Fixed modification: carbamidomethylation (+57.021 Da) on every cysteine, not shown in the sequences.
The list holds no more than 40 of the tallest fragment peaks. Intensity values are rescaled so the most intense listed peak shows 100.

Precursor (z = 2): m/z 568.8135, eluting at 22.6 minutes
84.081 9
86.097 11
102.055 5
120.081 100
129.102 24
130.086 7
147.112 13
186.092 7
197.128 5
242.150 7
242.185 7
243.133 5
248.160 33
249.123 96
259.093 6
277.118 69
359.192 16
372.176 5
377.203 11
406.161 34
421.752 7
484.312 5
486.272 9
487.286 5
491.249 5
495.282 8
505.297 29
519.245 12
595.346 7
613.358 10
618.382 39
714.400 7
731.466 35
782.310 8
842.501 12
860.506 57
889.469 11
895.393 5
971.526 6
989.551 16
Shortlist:
  FEEIIKETK | 99%
Modified residues: none
Chemical formula: C52H85N11O17
Theoretical neutral mass: 1135.6125 Da
Error: -0.0 ppm
Share of listed intensity explained: 92%
Taxon: Sordaria macrospora
Observed mass: 1135.612 Da
Stretches of unproven order: none
Marked peaks:
147.112,y1 +K
248.160,y2 +T
377.203,y3 +E
505.297,y4 +K
618.382,y5 +I
731.466,y6 +I
860.506,y7 +E
989.551,y8 +E
495.282,y8(2+)
277.118,b2 +FE
406.161,b3 +E
519.245,b4 +I
889.469,b7 +IKE
129.102,y1-H2O
130.086,y1-NH3
359.192,y3-H2O
487.286,y4-H2O
842.501,y7-H2O
421.752,y7-H2O(2+)
486.272,y8-H2O(2+)
249.123,a2
491.249,a4
242.185,int(IK)
243.133,int(EI)
259.093,int(EE)
372.176,int(EEI)
484.312,int(EIIK)
84.081,K-NH3 immonium
86.097,L/I immonium
102.055,E immonium
120.081,F immonium

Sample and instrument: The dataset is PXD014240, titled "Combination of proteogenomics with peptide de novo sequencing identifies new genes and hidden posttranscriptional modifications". The sample originates from Sordaria macrospora. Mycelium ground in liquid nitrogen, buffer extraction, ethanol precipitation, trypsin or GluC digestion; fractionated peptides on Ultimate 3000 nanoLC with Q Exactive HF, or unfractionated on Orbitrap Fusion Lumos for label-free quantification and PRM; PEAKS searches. Sample conditions: strain: R19027 (wild type); genotype: wild type; genome: PRJNA391581; material: mycelium; time: 7 days; medium: BMM liquid medium; method: trypsin digestion, pH 8. Proteolytic enzyme: trypsin.